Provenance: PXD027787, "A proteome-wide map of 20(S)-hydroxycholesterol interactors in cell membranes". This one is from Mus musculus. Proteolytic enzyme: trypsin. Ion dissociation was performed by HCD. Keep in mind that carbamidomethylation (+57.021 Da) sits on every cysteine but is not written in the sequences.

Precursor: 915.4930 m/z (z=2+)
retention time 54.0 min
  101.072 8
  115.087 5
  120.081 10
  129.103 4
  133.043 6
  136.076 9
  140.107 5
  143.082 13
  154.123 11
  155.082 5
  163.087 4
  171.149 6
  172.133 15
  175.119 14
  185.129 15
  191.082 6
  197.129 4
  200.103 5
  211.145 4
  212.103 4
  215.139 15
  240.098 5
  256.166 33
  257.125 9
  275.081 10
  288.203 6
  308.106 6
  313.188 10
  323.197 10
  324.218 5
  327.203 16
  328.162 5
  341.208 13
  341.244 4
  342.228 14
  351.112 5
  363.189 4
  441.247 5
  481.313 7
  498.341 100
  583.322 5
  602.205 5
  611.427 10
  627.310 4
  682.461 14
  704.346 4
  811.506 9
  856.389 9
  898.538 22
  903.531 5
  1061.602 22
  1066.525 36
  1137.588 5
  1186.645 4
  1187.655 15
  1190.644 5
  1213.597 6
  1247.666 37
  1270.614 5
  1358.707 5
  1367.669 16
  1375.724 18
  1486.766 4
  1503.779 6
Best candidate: [Carbamyl]-VLAQQGEYSEAIPILR
ID confidence: 0.90
Intensity explained: 60%
Backbone bonds with an ion: 14 of 15
Source protein: Peptidyl-prolyl cis-trans isomerase FKBP8 (Fkbp8, O35465)
Neutral mass: 1828.971 Da
Order taken from the database: P13-I14
Explained peaks:
  101.072 8 <imm(Q)>
  115.087 5 <a1>
  120.081 10 <unassigned>
  129.103 4 <unassigned>
  133.043 6 <unassigned>
  136.076 9 <imm(Y)>
  140.107 5 <unassigned>
  143.082 13 <b1>
  154.123 11 <unassigned>
  155.082 5 <unassigned>
  163.087 4 <unassigned>
  171.149 6 <unassigned>
  172.133 15 <unassigned>
  175.119 14 <y1>
  185.129 15 <int LA>
  191.082 6 <unassigned>
  197.129 4 <unassigned>
  200.103 5 <int AQ>
  211.145 4 <int IP>
  212.103 4 <unassigned>
  215.139 15 <unassigned>
  240.098 5 <unassigned>
  256.166 33 <b2>
  257.125 9 <int QQ>
  275.081 10 <unassigned>
  288.203 6 <y2>
  308.106 6 <unassigned>
  313.188 10 <int LAQ>
  323.197 10 <unassigned>
  324.218 5 <unassigned>
  327.203 16 <b3>
  328.162 5 <int AQQ>
  341.208 13 <unassigned>
  341.244 4 <unassigned>
  342.228 14 <unassigned>
  351.112 5 <unassigned>
  363.189 4 <unassigned>
  441.247 5 <int LAQQ>
  481.313 7 <y4-NH3>
  498.341 100 <y4>
  583.322 5 <b5>
  602.205 5 <unassigned>
  611.427 10 <y5>
  627.310 4 <unassigned>
  682.461 14 <y6>
  704.346 4 <unassigned>
  811.506 9 <y7>
  856.389 9 <unassigned>
  898.538 22 <y8>
  903.531 5 <unassigned>
  1061.602 22 <y9>
  1066.525 36 <unassigned>
  1137.588 5 <unassigned>
  1186.645 4 <unassigned>
  1187.655 15 <unassigned>
  1190.644 5 <y10>
  1213.597 6 <unassigned>
  1247.666 37 <y11>
  1270.614 5 <unassigned>
  1358.707 5 <y12-NH3>
  1367.669 16 <unassigned>
  1375.724 18 <y12>
  1486.766 4 <y13-NH3>
  1503.779 6 <y13>